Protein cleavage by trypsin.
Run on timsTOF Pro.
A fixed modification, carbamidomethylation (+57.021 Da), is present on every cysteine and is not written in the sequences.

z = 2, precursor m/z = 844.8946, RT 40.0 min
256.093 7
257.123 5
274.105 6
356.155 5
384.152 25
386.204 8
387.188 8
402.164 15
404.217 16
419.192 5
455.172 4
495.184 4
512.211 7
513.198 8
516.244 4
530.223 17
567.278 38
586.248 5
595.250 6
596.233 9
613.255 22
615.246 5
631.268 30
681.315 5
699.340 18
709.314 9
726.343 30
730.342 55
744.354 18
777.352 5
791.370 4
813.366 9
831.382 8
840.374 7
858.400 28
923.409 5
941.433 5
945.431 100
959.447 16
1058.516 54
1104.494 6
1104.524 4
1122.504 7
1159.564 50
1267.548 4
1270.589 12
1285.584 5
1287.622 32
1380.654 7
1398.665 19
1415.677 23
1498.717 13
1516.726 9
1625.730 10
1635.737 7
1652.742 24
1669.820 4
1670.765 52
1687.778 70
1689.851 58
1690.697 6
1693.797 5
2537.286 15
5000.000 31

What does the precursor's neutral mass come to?
Evaluating 2 × (m/z − 1.00728) gives 1687.775 Da.

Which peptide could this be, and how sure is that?
* DGTQQTLSQYYQEK, probability 99%

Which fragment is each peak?
256.093 → b3-H2O
257.123 → int(QQ)
274.105 → b3
384.152 → b4-H2O
386.204 → y3-H2O
387.188 → y3-NH3
402.164 → b4
404.217 → y3
512.211 → b5-H2O
513.198 → b5-NH3
530.223 → b5
567.278 → y4
613.255 → b6-H2O
631.268 → b6
699.340 → y11-H2O++
726.343 → b7-H2O
730.342 → y5
744.354 → b7
813.366 → b8-H2O
831.382 → b8
858.400 → y6
941.433 → b9-H2O
945.431 → y7
959.447 → b9
1058.516 → y8
1104.494 → b10-H2O
1122.504 → b10
1159.564 → y9
1267.548 → b11-H2O
1270.589 → y10-NH3
1285.584 → b11
1287.622 → y10
1398.665 → y11-NH3
1415.677 → y11
1498.717 → y12-H2O
1516.726 → y12

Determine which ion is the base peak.
The annotation at m/z 945.431 is y7, which stands for the last 7 residues (SQYYQEK), charge 1+.

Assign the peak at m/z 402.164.
The m/z 402.164 peak is b4, meaning the first 4 residues (DGTQ), charge 1+.

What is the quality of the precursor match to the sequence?
Against the calculated m/z of 844.8917, the error is +3.4 ppm.

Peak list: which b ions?
b3, b4, b5, b6, b7, b8, b9, b10 and b11.